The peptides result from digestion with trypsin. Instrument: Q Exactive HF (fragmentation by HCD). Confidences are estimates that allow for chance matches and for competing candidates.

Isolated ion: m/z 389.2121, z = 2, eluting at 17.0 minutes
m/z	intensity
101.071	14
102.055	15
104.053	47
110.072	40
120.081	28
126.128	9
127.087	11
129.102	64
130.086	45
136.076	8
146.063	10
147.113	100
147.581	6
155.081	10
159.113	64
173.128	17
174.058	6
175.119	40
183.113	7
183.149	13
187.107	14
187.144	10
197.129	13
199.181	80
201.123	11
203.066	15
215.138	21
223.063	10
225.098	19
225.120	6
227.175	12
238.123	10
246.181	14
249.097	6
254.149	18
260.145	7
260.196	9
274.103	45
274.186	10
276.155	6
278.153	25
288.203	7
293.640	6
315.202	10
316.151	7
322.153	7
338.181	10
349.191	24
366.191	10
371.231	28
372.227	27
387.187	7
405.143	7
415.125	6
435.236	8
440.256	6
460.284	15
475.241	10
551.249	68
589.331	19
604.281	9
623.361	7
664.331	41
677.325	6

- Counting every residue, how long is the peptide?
  The peptide has 7 residues.

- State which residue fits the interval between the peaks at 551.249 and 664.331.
  A residue mass of 113.084, that of leucine or isoleucine (L/I), matches the observed gap of 113.082.

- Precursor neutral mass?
  Computed: 776.410 Da. Method: (m/z − 1.00728) × 2.

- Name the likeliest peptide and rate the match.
    IISDAMK 0.98

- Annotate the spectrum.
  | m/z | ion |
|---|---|
| 104.053 | immonium M |
| 129.102 | y1-H2O |
| 130.086 | y1-NH3 |
| 147.113 | y1 |
| 199.181 | a2 |
| 227.175 | b2 |
| 260.145 | y2-H2O |
| 274.103 | int SDA |
| 278.153 | y2 |
| 316.151 | int ISD |
| 349.191 | y3 |
| 387.187 | int ISDA |
| 405.143 | int SDAM |
| 551.249 | y5 |
| 664.331 | y6 |